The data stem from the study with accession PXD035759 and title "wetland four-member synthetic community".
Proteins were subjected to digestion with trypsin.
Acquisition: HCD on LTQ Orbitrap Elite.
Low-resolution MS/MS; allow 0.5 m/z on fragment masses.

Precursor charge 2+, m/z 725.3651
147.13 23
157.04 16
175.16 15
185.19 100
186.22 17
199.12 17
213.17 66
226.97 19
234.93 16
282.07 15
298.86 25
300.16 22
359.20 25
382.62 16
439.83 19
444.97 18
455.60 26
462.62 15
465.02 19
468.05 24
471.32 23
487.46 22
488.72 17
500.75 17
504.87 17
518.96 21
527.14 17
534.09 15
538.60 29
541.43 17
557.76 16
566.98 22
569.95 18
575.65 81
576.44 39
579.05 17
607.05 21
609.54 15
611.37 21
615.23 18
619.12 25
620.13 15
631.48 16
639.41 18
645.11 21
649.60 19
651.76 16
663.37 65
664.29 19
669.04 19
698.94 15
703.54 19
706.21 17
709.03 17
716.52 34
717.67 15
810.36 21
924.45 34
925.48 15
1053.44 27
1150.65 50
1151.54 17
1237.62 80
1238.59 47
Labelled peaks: y1 147.13, y6 663.37, y7 810.36, y8 924.45, y9 1053.44, y10 1150.65, y10^2 575.65, y11 1237.62, b2 213.17, b3 300.16, a2 185.19, precursor-H2O^2 716.52, y6 isotope 664.29, y8 isotope 925.48, y10 isotope 1151.54, y11 isotope 1238.59
Top hit: VISPENFSATEQK
Certainty: 0.99
Modified residues: none
Calculated monoisotopic mass: 1448.7147 Da
Mass error: +0.6 ppm
Share of listed intensity explained: 43%
Backbone bonds with an ion: 7 of 12
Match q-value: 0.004
Organism: Ruminiclostridium cellulolyticum